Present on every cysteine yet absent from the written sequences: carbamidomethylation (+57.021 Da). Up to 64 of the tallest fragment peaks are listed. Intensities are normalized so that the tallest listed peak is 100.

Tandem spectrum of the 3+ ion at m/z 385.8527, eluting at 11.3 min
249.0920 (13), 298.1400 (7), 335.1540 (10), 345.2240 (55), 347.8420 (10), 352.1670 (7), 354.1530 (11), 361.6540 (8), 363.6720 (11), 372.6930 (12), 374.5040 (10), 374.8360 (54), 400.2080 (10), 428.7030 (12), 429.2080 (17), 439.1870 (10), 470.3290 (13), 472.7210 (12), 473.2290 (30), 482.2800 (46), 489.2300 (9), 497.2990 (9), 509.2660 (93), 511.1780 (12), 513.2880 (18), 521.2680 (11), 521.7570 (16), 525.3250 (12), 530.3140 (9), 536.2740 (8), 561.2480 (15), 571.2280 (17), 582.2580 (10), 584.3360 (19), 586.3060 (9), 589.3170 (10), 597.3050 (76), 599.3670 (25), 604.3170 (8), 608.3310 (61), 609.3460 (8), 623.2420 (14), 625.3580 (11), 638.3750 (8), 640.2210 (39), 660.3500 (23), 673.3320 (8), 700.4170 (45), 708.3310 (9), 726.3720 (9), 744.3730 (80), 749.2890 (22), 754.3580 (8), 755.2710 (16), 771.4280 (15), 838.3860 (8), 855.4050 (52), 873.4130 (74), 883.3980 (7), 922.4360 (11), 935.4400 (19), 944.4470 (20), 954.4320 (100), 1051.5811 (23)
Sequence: NPAEFDHVAR (99%)
Mods: none
Formula: C50H74N16O16
Calculated mass: 1154.5469 Da
Share of listed intensity explained: 32%
Backbone bonds with an ion: 7 of 9
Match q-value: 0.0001
From protein: Ubiquitin-conjugating enzyme E2 1 (PDIGIT_LOCUS6433, A0A9W4XLY6)
Taxon: Periconia digitata
Precursor neutral mass: 1154.536 Da
Peak annotations:
298.1400	int PAE
345.2240	y3
347.8420	y9^3
372.6930	y6^2
428.7030	y7-NH3^2
472.7210	y8^2
482.2800	y4
597.3050	y5
726.3720	y6-H2O
744.3730	y6
855.4050	y7-H2O
873.4130	y7
944.4470	y8

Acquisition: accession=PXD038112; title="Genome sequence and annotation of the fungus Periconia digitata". organism=Periconia digitata. Digest: trypsin. The data come from timsTOF Pro.